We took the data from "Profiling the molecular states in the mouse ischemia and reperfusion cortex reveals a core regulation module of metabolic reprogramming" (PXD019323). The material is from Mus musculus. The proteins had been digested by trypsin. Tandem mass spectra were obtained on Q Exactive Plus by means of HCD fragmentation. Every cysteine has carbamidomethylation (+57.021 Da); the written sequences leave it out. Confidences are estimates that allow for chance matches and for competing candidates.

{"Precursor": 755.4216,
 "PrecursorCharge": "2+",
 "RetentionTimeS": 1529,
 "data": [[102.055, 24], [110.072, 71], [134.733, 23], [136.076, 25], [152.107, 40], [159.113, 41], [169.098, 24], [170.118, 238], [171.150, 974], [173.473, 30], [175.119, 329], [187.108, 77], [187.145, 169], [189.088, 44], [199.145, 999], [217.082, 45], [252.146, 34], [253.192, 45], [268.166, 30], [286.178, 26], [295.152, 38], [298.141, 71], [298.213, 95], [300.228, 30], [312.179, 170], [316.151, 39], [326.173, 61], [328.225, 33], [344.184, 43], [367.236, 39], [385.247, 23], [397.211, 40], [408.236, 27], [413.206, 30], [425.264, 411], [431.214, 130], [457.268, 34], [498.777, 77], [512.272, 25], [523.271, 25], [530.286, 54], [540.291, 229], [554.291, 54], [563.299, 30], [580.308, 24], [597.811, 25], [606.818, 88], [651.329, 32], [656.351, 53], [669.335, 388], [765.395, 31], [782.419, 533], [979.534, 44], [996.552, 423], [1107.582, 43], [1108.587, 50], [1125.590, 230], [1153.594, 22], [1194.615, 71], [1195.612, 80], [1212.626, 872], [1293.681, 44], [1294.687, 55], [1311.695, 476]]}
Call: VVVSEK[hydroxyisobutyryl]LEDLHR
How sure: probable, 90%
Alternative assignments: nothing close
Molecular formula: C66H112N18O22; Calculated mass: 1508.8199 Da; Precursor mass error: +5.8 ppm; Matched intensity: 91%; Backbone bonds with an ion: 10 of 11; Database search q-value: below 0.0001; Protein: Spectrin beta chain (Sptbn2, Q68FG2); Residues: 1352-1363; Taxon: Mus musculus
Labelled peaks: 102.055 (imm. E), 110.072 (imm. H), 159.113 (internal VS-28), 169.098 (internal VS-18), 171.150 (a2), 175.119 (y1), 187.108 (internal VS), 189.088 (internal SE-28), 199.145 (b2), 217.082 (internal SE), 268.166 (internal VVS-18), 286.178 (internal VVS), 295.152 (y2-17), 298.141 (internal VSE-18), 298.213 (b3), 300.228 (internal K[hydroxyisobutyryl]L-28), 312.179 (y2), 316.151 (internal VSE), 326.173 (internal EK[hydroxyisobutyryl]-18), 328.225 (internal K[hydroxyisobutyryl]L), 344.184 (internal EK[hydroxyisobutyryl]), 367.236 (b4-18), 385.247 (b4), 408.236 (y3-17), 413.206 (internal SEK[hydroxyisobutyryl]-18), 425.264 (y3), 431.214 (internal SEK[hydroxyisobutyryl]), 457.268 (internal EK[hydroxyisobutyryl]L), 498.777 (y7^2), 530.286 (internal VSEK[hydroxyisobutyryl]), 540.291 (y4), 554.291 (y8-18^2), 563.299 (y8^2), 597.811 (y9-18^2), 606.818 (y9^2), 651.329 (y5-18), 656.351 (y10^2), 669.335 (y5), 765.395 (y6-17), 782.419 (y6), 996.552 (y7), 1107.582 (y8-18), 1108.587 (y8-18 isotope), 1125.590 (y8), 1194.615 (y9-18), 1195.612 (y9-18 isotope), 1212.626 (y9), 1293.681 (y10-18), 1294.687 (y10-18 isotope), 1311.695 (y10)